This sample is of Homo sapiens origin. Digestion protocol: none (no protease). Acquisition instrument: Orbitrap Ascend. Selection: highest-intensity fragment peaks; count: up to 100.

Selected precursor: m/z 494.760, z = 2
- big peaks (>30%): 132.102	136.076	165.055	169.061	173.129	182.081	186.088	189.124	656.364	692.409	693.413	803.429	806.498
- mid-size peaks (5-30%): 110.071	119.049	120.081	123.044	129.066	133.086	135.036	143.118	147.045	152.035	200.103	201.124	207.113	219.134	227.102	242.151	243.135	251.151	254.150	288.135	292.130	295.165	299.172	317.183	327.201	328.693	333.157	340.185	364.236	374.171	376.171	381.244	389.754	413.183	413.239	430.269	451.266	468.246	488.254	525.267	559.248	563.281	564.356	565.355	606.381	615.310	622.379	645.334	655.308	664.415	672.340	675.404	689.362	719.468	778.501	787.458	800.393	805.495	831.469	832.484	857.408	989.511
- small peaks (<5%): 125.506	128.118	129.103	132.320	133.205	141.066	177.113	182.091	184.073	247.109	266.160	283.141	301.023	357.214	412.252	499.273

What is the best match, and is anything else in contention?
GQFPELQGL (confidence 0.99)

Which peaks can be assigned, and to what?
y1 at 132.10 | y2 at 189.12 | y3 at 317.18 | y4 at 430.27 | y6 at 656.36 | y7 at 803.43 | b2 at 186.09 | b3 at 333.16 | b5 at 559.25 | b6 at 672.34 | b7 at 800.39 | b8 at 857.41 | y3-H2O at 299.17 | y4-NH3 at 413.24 | b2-NH3 at 169.06 | b4-NH3 at 413.18 | b6-NH3 at 655.31 | internal PEL at 340.19 | internal FPE at 374.17 | internal PELQ at 468.25 | internal PELQG at 525.27 | imm. F at 120.08

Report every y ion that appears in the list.
y1, y2, y3, y4, y6 and y7.

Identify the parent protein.
Rho family-interacting cell polarization regulator 1 (RIPOR1, Q6ZS17), residues 810 to 818.

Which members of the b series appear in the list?
b2, b3, b5, b6, b7 and b8.